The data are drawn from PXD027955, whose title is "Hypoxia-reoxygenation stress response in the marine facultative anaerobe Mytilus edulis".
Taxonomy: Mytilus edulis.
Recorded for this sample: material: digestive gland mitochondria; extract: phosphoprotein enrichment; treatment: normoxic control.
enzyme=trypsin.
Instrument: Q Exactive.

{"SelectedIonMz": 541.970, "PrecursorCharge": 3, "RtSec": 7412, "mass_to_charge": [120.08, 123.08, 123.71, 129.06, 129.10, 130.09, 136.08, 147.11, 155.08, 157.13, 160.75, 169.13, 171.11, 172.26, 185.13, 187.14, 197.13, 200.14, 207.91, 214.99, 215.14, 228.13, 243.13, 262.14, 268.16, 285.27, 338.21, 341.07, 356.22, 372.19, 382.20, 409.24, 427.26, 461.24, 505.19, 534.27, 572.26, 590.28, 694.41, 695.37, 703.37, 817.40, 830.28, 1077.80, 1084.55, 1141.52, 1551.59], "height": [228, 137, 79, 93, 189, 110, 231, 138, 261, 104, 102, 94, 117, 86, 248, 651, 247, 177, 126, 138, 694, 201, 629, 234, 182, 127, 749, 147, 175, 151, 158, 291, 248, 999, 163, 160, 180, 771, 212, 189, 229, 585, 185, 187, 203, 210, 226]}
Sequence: ELLALPGINLEAQDK
Confidence in the match: confident
Mods: none
Elemental formula: C72H122N18O24
Theoretical neutral mass: 1622.8879 Da
Backbone bonds with an ion: 11 of 14
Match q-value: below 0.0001
Annotation: 147.11 = y1 | 262.14 = y2 | 461.24 = y4 | 590.28 = y5 | 703.37 = y6 | 817.40 = y7 | 1084.55 = y10 | 243.13 = b2 | 356.22 = b3 | 427.26 = b4 | 694.41 = b7 | 129.10 = y1-H2O | 130.09 = y1-NH3 | 372.19 = y3-H2O | 572.26 = y5-H2O | 534.27 = y10-NH3++ | 338.21 = b3-H2O | 409.24 = b4-H2O | 215.14 = a2 | 155.08 = int. PG | 157.13 = int. LA-CO | 171.11 = int. GI | 185.13 = int. LA | 200.14 = int. IN-CO | 228.13 = int. IN | 268.16 = int. LPG | 382.20 = int. PGIN